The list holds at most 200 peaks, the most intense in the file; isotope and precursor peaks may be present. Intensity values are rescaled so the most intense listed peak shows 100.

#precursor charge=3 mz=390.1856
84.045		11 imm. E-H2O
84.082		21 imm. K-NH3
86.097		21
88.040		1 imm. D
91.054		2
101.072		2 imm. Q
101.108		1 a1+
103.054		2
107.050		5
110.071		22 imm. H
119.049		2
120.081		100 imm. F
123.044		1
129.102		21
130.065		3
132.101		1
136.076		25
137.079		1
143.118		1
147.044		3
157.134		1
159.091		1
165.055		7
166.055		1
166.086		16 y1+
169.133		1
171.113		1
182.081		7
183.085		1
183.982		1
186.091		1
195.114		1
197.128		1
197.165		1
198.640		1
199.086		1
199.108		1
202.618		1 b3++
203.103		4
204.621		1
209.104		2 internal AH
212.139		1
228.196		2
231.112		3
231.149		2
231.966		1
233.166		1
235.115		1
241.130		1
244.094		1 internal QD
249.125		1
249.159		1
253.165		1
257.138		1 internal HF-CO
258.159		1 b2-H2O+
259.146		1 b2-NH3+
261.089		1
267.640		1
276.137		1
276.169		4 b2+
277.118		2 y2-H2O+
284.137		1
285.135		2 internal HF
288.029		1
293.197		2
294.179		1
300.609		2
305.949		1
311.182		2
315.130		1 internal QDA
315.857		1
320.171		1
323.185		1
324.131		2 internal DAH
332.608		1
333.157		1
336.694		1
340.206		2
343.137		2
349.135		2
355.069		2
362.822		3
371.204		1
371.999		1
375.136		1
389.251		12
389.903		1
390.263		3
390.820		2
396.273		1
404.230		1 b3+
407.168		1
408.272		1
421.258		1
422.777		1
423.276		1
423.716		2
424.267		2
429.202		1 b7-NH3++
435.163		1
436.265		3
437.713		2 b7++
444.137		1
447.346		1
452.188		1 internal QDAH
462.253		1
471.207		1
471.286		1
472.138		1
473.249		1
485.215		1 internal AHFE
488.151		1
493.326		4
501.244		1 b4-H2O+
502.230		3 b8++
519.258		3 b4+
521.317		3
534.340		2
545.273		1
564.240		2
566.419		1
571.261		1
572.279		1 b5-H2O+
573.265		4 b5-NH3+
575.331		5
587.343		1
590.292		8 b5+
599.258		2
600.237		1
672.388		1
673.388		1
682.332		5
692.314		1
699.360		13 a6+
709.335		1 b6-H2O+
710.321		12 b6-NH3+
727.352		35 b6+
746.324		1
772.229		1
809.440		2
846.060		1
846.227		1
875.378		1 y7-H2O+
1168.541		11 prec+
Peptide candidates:
1. KFQDAHFEF, probability 99%
Formula: C56H73N13O15
Cleavages seen: 7 of 8
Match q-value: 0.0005
Protein match: Probable ATP-dependent RNA helicase DDX60 (DDX60, Q8IY21)
Precursor neutral mass: 1167.535 Da

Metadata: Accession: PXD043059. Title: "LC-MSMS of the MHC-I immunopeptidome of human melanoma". The biological material was derived from Homo sapiens. Sample details: extract: MHC class I immunoprecipitated peptides. These are peptides measured without any protease digest. Instrument | orbitrap.